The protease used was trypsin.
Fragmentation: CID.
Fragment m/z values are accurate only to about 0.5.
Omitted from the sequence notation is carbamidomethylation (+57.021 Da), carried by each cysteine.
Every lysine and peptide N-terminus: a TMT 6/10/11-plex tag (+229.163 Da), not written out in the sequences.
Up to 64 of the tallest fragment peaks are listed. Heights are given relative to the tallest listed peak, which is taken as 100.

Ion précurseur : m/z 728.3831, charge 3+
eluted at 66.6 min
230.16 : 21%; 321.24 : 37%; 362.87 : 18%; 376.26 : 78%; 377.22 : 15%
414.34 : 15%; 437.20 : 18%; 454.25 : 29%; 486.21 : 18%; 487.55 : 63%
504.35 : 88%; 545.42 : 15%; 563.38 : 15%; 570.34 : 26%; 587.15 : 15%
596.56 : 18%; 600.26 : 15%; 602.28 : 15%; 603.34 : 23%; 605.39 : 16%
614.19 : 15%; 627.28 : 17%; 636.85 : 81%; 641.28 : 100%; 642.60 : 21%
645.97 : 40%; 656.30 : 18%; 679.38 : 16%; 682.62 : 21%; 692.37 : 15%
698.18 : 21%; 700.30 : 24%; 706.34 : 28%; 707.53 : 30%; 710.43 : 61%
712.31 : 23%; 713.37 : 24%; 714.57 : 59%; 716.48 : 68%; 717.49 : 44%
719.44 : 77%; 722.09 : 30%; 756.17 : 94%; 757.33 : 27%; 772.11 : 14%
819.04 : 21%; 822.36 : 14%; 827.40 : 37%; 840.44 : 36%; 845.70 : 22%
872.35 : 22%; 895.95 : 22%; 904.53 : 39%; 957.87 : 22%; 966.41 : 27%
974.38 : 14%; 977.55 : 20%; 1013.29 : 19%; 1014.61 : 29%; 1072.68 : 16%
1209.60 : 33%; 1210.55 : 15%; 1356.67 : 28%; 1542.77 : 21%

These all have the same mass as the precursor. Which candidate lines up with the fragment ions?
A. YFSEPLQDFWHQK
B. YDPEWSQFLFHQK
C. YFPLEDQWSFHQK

A fits best. Matched b and y ions stand at 20 for A, 9 for B and 10 for C.

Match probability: 99%
Fragment assignments: y(1)+ 376.26, y(2)+ 504.35, y(3)+ 641.28, y(3)++ 321.24, y(4)+ 827.40, y(4)++ 414.34, y(5)+ 974.38, y(6)++ 545.42, y(9)++ 714.57, y(11)++ 822.36, b(3)+ 627.28, b(4)+ 756.17, b(6)+ 966.41, b(8)+ 1209.60, b(8)++ 605.39, b(9)+ 1356.67, b(10)+ 1542.77, b(10)++ 772.11, b(11)++ 840.44, b(12)++ 904.53, y(2)-H2O+ 486.21, y(1)+ 13C 377.22, b(4)+ 13C 757.33, b(8)+ 13C 1210.55